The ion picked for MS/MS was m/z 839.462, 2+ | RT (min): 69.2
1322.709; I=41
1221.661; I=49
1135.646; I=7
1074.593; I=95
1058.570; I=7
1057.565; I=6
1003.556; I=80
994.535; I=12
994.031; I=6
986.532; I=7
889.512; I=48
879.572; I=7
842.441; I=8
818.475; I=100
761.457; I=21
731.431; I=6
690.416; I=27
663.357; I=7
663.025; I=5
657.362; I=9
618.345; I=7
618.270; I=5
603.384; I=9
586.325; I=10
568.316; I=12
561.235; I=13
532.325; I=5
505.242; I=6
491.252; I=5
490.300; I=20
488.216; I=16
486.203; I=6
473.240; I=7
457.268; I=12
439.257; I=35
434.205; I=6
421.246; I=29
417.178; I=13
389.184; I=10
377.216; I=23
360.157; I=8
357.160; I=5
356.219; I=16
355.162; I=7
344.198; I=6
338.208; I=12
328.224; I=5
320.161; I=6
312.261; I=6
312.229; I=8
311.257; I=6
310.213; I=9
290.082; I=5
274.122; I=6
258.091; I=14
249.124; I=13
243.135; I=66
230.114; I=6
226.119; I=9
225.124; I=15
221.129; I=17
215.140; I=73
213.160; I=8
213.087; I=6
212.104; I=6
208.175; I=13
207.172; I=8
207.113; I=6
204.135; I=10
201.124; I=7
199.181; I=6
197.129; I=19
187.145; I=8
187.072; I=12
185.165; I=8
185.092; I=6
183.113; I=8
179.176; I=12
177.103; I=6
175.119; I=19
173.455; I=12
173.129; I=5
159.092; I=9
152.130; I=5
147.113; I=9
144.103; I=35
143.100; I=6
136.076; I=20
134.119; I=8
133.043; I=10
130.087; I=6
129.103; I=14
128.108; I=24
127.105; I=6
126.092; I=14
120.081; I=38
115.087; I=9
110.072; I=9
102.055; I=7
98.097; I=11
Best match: ELLTFANAGASIITTR (0.99)
Theoretical neutral mass: 1676.9097 Da
Matched intensity: 60%
Backbone bonds with an ion: 13 of 15
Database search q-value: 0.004
Annotation:
175.119 y1 +R
377.216 y3 +TT
490.300 y4 +I
603.384 y5 +I
690.416 y6 +S
761.457 y7 +A
818.475 y8 +G
889.512 y9 +A
1003.556 y10 +N
1074.593 y11 +A
1221.661 y12 +F
1322.709 y13 +T
243.135 b2 +EL
356.219 b3 +L
457.268 b4 +T
986.532 y10-NH3
1057.565 y11-NH3
225.124 b2-H2O
338.208 b3-H2O
439.257 b4-H2O
586.325 b5-H2O
657.362 b6-H2O
842.441 b8-H2O
102.055 a1
215.140 a2
328.224 a3
173.129 internal SI-CO
183.113 internal SI-H2O
201.124 internal SI
221.129 internal TF-CO
249.124 internal TF
320.161 internal TFA
434.205 internal TFAN
120.081 immonium F
1058.570 y11-NH3 M+1

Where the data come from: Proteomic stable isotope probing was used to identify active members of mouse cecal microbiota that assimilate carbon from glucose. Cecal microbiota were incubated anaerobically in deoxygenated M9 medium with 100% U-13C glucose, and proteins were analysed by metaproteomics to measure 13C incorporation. Recorded for this sample: organism: mouse cecal microbiota; treatment: 100% U-13C glucose labelling; medium: deoxygenated M9 medium with 0.3 g/L sodium thioglycolate; setting: anaerobic incubation. Protein digestion was performed with trypsin. The spectra come from Orbitrap Fusion Lumos, and fragmentation was by HCD.